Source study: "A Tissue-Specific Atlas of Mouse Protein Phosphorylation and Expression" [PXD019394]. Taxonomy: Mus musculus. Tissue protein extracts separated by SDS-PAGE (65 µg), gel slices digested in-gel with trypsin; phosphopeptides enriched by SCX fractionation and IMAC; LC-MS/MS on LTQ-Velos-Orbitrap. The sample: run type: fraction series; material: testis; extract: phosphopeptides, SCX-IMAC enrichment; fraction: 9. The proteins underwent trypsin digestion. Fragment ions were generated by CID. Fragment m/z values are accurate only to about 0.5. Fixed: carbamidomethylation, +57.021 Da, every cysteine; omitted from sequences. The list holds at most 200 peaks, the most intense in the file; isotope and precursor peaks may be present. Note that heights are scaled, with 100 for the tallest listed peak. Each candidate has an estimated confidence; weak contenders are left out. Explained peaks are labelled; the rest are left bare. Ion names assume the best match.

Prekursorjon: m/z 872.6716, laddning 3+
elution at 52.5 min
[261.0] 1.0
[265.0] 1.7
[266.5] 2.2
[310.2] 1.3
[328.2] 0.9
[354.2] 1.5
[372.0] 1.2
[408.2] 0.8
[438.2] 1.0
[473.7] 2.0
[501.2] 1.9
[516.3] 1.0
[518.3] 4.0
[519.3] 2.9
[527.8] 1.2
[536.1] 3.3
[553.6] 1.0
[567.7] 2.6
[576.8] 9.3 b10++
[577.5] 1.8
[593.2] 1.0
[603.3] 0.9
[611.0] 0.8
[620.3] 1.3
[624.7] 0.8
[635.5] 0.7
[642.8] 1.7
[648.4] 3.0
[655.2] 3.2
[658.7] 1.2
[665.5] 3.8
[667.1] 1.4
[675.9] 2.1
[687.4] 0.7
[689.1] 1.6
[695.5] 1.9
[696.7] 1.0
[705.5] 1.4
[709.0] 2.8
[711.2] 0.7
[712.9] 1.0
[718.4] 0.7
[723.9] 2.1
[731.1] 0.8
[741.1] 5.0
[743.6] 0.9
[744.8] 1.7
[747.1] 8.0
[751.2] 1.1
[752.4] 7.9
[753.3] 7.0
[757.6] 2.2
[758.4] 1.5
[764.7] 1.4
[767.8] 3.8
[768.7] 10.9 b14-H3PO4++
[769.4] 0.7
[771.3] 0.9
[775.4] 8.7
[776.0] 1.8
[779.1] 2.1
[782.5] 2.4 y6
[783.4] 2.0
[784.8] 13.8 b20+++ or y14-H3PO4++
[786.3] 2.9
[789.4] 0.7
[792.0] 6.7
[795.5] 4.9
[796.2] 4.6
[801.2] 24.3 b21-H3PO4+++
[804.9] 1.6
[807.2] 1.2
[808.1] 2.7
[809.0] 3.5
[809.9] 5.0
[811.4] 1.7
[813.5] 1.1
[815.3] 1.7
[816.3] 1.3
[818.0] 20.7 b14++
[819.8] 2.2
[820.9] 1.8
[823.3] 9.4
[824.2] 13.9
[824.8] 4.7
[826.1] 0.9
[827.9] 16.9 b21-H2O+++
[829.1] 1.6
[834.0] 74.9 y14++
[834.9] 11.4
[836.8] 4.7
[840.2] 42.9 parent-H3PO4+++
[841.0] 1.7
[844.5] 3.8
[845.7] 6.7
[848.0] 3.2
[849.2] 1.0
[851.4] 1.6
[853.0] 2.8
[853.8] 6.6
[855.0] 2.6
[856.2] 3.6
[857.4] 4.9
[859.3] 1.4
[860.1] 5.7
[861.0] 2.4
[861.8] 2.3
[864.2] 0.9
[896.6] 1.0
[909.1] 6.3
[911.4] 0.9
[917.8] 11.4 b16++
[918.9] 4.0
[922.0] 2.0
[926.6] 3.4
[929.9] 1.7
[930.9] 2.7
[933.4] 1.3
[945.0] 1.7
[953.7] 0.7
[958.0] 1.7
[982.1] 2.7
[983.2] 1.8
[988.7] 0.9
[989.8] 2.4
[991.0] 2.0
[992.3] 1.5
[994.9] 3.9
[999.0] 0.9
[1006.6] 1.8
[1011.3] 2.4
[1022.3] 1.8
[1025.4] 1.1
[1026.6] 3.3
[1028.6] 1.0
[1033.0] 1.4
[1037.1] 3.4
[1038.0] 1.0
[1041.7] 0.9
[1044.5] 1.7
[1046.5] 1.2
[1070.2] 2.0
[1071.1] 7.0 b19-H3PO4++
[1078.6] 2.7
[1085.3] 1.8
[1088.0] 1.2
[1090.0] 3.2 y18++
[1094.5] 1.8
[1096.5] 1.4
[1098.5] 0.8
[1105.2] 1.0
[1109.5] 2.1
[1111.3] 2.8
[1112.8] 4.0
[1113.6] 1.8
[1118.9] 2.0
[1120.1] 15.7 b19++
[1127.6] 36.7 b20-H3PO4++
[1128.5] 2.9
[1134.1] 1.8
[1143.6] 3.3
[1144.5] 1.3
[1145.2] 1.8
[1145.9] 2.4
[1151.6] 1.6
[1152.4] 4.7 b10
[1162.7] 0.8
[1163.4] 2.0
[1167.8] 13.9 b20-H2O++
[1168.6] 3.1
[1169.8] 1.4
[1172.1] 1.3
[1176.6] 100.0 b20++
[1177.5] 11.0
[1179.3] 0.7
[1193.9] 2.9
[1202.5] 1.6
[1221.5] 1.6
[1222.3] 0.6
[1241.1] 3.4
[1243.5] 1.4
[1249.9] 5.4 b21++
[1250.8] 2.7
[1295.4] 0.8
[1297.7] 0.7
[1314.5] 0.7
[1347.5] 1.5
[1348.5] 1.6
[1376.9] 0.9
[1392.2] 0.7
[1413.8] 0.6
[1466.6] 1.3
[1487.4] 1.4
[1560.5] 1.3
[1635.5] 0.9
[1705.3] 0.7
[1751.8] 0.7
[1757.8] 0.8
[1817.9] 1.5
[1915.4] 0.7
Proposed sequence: DGHQGS(ph)KCSDS(ph)GEEAEKEFIFV [uncertain] / DGHQGSKCS(ph)DS(ph)GEEAEKEFIFV [outside chance] / DGHQGS(ph)KCS(ph)DSGEEAEKEFIFV [outside chance]
Too few site-determining ions to place the modification firmly.
Protein match: F-actin-uncapping protein LRRC16A (Carmil1, Q6EDY6) | Protein's organism: Mus musculus